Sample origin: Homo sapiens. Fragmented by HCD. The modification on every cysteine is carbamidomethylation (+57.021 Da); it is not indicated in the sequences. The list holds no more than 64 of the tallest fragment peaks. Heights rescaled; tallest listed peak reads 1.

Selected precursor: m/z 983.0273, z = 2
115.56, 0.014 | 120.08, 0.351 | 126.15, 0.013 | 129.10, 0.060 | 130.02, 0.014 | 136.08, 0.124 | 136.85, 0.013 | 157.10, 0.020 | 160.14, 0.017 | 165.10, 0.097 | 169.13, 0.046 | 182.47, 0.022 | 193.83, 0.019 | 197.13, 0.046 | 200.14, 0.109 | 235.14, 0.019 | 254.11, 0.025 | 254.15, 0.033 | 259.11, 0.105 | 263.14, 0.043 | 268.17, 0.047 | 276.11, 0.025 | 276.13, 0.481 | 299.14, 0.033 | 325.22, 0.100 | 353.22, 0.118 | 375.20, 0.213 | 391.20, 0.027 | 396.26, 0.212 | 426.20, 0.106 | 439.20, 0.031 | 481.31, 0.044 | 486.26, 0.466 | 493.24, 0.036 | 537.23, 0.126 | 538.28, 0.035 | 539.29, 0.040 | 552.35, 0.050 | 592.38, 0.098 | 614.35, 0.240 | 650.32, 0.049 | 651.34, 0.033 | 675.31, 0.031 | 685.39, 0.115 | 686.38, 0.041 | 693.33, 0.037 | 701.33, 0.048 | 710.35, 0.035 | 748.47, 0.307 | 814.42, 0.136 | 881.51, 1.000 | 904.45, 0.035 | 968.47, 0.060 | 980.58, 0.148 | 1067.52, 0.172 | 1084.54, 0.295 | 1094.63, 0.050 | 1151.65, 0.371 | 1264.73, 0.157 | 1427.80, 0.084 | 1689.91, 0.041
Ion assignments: 120.08 -> Imm-F | 129.10 -> internal VG-CO | 136.08 -> Imm-Y | 157.10 -> internal VG | 169.13 -> internal VP-CO | 197.13 -> internal VP | 200.14 -> internal AK | 235.14 -> internal VY-CO | 254.15 -> internal PVG | 259.11 -> b2-NH3 | 263.14 -> internal VY | 268.17 -> internal PVA | 276.13 -> b2 | 325.22 -> internal KPV | 353.22 -> internal PVGV | 375.20 -> b3 | 391.20 -> internal QVY | 396.26 -> internal PVAK | 426.20 -> internal VYY | 486.26 -> y5 | 539.29 -> internal VYYL | 592.38 -> internal PVAKPV | 614.35 -> y6 | 685.39 -> y7 | 701.33 -> b5 | 814.42 -> b6 | 881.51 -> y9 | 980.58 -> y10 | 1067.52 -> b9-NH3 | 1084.54 -> b9 | 1094.63 -> y11 | 1151.65 -> y12 | 1264.73 -> y13 | 1427.80 -> y14 | 1689.91 -> y16
Assignment: FQVYYLGNVPVAKPVGVD
Estimated confidence: 0.99
Mass error: -0.4 ppm | Share of listed intensity explained: 82% | Bond coverage: 11 of 17 | Taxon: Homo sapiens